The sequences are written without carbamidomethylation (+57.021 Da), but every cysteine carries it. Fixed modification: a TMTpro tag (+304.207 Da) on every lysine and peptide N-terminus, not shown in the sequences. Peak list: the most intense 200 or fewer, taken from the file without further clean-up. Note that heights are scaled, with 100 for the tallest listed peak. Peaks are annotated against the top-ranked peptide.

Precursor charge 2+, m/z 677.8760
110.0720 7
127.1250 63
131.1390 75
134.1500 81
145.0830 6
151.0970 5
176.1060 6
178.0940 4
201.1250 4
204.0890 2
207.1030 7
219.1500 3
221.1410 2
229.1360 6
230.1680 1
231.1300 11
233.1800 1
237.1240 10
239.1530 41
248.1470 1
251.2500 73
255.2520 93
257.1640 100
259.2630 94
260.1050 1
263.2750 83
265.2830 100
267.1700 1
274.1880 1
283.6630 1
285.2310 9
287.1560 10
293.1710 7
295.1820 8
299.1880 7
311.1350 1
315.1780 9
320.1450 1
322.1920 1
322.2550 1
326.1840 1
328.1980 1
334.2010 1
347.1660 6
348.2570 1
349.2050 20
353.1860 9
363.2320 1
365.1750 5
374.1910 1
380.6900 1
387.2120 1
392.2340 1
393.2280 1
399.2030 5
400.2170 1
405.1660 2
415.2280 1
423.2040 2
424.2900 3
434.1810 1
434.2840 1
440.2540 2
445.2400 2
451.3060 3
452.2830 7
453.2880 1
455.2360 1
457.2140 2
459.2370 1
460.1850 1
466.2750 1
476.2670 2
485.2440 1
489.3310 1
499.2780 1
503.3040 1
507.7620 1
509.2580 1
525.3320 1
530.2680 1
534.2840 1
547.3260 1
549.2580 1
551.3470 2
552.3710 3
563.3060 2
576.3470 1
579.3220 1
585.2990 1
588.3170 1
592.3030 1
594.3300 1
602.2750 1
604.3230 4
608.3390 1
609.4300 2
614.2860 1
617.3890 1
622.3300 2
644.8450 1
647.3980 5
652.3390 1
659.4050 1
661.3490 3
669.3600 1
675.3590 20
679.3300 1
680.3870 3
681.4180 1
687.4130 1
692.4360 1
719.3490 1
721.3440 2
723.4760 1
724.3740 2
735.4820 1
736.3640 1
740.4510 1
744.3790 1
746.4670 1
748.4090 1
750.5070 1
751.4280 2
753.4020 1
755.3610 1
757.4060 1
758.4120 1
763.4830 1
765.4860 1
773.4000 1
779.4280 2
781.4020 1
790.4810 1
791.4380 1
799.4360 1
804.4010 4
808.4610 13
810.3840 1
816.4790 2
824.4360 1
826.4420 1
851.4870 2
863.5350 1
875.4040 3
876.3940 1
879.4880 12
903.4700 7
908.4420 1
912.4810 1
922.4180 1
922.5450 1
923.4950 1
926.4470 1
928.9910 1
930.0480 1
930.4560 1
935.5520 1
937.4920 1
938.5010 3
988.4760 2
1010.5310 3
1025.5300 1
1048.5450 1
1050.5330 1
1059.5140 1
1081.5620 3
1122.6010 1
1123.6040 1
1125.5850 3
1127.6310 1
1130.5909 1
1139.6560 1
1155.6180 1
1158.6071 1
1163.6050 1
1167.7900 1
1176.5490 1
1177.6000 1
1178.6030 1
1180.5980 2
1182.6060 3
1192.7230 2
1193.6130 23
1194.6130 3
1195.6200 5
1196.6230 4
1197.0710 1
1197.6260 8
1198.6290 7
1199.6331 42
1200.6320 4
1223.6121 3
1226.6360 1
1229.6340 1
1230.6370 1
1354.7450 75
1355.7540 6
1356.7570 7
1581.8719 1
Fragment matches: 257.1640 y2-NH3; 134.1500 reporter ion; 131.1390 reporter ion; 1354.7450 precursor; 127.1250 reporter ion; 675.3590 y7; 808.4610 b5; 879.4880 b6; 903.4700 y9; 452.2830 b1; 1356.7570 precursor 13C2; 1355.7540 precursor 13C; 604.3230 y6; 804.4010 y8; 680.3870 b3; 1010.5310 b7; 1081.5620 b8; 424.2900 a1; 751.4280 b4; 851.4870 a6; 476.2670 y4; 551.3470 b2; 274.1880 y2; 530.2680 y5-NH3; 669.3600 precursor-NH3++; 453.2880 b1 13C; 459.2370 y4-NH3; 328.1980 y3-NH3
Proposed peptide: FVEAGAMAVR
Match confidence: high
Mods: only the fixed ones
Error: -1.8 ppm
Share of listed intensity explained: 35%
Bond coverage: 8 of 9
Observed mass: 1353.737 Da
Cleavage: one end was not made by the enzyme
Stretches of unproven order: V9-R10

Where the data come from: Taxon: Cricetulus griseus. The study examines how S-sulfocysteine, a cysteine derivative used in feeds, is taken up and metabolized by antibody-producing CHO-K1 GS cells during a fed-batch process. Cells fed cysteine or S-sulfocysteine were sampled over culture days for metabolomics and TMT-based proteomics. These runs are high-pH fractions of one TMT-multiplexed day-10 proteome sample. Enzyme used for proteolysis: trypsin. Instrument used: timsTOF Pro.